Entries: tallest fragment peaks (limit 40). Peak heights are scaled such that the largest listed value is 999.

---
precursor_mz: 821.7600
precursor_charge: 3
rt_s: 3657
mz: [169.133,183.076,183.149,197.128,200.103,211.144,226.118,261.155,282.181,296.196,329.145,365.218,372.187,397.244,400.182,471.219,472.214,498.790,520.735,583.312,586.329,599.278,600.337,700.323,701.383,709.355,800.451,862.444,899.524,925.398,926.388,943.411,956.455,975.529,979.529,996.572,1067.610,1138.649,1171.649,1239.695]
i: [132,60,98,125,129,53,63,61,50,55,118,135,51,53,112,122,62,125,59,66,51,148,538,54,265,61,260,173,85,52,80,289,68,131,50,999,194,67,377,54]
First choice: AQEAAQTNEPIATAAPVVTPLENK
Certainty: 0.99
Mods: none
Elemental formula: C106H175N29O38
Bonds covered: 16 of 23
Species: Segatella baroniae
Stretches of unproven order: A1-Q2, N8-E9, P10-A12, P20-E22, N23-K24
Marked peaks: internal-PV-CO 169.133, b(2)-NH3 183.076, internal-PI-CO 183.149, internal-PV 197.128, b(2) 200.103, internal-PI 211.144, y(2) 261.155, internal-PIA 282.181, internal-PVV 296.196, b(3) 329.145, y(3)-H2O 372.187, internal-PVVT 397.244, b(4) 400.182, b(5) 471.219, y(9)²⁺ 498.790, y(5)-NH3 583.312, b(6) 599.278, y(5) 600.337, b(7) 700.323, y(6) 701.383, y(7) 800.451, y(8) 899.524, b(9)-H2O 925.398, b(9)-NH3 926.388, b(9) 943.411, y(9) 996.572, y(10) 1067.610, y(11) 1138.649, y(12) 1239.695

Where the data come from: The sample comes from Segatella baroniae B14. Sample details: strain: B14; material: cells; medium: M2-B. Proteolysis was carried out with trypsin. Mass spectrometer Q Exactive HF, fragmentation HCD.